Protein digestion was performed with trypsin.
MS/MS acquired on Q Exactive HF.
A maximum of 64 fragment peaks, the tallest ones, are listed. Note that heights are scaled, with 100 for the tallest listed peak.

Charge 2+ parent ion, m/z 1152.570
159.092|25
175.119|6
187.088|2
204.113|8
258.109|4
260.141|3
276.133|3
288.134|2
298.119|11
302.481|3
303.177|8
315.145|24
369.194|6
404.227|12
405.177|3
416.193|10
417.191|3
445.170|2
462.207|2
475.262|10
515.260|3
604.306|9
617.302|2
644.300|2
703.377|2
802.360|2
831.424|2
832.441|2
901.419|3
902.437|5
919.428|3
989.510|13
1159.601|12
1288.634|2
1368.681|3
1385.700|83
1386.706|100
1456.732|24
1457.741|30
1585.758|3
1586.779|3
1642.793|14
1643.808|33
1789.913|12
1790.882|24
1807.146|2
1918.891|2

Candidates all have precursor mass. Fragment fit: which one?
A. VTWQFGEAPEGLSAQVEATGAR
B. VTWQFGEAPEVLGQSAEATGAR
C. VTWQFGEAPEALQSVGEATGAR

A, namely VTWQFGEAPEGLSAQVEATGAR. Count of matched b and y ions: 16 for A, 13 for B and 14 for C.

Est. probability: 0.99
Ions assigned:
175.119 y1
303.177 y3
404.227 y4
475.262 y5
604.306 y6
703.377 y7
831.424 y8
989.510 y10
1159.601 y12
1288.634 y13
1385.700 y14
1456.732 y15
1585.758 y16
1642.793 y17
515.260 b4
919.428 b8
1368.681 y14-NH3
369.194 b3-H2O
901.419 b8-H2O
258.109 int(GEA)
260.141 int(TW-CO)
276.133 int(QF)
288.134 int(TW)
315.145 int(WQ)
405.177 int(FGEA)
416.193 int(TWQ)
159.092 imm(W)
1386.706 y14 13C
1457.741 y15 13C